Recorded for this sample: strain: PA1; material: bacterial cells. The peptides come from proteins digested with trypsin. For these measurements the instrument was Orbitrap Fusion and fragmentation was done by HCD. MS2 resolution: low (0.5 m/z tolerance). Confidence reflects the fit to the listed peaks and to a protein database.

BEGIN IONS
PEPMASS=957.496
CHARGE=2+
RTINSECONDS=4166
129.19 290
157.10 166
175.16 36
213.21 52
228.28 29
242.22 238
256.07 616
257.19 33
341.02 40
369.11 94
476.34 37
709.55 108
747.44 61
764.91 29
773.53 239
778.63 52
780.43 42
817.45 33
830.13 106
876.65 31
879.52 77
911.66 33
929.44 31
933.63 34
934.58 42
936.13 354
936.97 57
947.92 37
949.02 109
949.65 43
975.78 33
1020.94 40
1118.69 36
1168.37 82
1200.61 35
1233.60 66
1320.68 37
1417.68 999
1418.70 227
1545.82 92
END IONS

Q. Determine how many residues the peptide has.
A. 16 residues.

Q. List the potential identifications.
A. (carb)-LVLKPSDEEVNETLER
Probability: 0.85

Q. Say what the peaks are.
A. a1 = 129.19, b1 = 157.10, y1 = 175.16, a2 = 228.28, b2 = 256.07, b3 = 369.11, y12(2+) = 709.55, y13(2+) = 773.53, y14(2+) = 830.13, y15(2+) = 879.52, y9 = 1118.69, y10 = 1233.60, y11 = 1320.68, y12 = 1417.68, y12 isotope = 1418.70, y13 = 1545.82

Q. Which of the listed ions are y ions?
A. y1, y9, y10, y11, y12, y13, y14 and y15.

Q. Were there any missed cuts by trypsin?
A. Missed cleavages: none.

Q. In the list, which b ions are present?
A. b1, b2 and b3.